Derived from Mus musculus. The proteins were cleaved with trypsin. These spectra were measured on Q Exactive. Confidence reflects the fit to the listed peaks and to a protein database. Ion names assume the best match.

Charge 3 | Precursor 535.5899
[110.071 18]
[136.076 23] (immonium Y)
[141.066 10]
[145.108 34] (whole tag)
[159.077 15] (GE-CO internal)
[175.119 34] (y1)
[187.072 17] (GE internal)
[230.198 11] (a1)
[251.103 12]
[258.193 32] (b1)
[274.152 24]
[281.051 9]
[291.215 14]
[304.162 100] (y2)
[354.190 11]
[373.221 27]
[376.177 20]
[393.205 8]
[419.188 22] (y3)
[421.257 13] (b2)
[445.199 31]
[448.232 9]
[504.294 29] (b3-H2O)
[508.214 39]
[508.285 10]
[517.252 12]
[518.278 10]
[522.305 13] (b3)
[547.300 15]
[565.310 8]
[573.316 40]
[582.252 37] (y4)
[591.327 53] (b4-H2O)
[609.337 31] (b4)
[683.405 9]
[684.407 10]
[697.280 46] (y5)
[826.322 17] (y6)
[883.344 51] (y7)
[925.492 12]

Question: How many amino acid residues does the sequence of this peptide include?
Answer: It contains 12 residues.

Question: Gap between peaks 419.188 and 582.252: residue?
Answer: The separation is 163.064, consistent with tyrosine (Y) at residue mass 163.063.

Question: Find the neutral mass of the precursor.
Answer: 1603.748 Da; that is (m/z − 1.00728) times 3.

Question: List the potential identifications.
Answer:
- [iTRAQ4plex]-IYTSIGEDYDER (prob. 99%)

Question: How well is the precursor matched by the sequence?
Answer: A theoretical m/z of 535.5902 puts the error at -0.6 ppm.

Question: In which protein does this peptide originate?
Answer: Prohibitin 1 (Phb1, P67778), residues 106 to 117.

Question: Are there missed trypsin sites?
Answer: No site was missed.